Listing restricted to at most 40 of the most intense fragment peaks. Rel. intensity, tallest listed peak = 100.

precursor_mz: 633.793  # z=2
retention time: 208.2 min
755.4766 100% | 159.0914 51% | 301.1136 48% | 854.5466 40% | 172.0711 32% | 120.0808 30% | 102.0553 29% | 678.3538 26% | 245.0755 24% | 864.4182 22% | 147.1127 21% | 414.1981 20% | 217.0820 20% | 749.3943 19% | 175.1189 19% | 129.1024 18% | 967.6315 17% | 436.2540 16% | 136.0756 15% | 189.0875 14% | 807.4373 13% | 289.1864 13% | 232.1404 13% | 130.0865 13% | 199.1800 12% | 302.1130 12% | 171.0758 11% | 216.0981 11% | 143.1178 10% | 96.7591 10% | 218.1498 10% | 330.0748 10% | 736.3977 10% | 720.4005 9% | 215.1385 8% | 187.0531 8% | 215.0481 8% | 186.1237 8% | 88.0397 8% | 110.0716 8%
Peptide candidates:
* TDWDAGFIEGR, confident
PTMs: none
Molecular formula: C56H79N15O19
Cleavages seen: 6 of 10
Observed mass: 1265.571 Da
Peak labels:
imm. W 159.09
imm. F 120.08
imm. E 102.06
y6 678.35
y8 864.42
b2 217.08
y7 749.39
y1 175.12
a2 189.09
y2 232.14
imm. D 88.04
Further peaks fit a co-eluting peptide: NGEIVPVAITVR, charge 2, m/z 634.37; its peaks: b2 172.07, b3 301.11, b4 414.20, y7 755.48, y8 854.55, y9 967.63

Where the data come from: The sample derives from Trichoplax sp. H2. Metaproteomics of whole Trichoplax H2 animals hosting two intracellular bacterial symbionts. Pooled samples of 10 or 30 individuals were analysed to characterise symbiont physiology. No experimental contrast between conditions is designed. Conditions of this sample: material: whole animals. The peptides come from proteins digested with trypsin. Mass spectrometer Q Exactive, fragmentation HCD.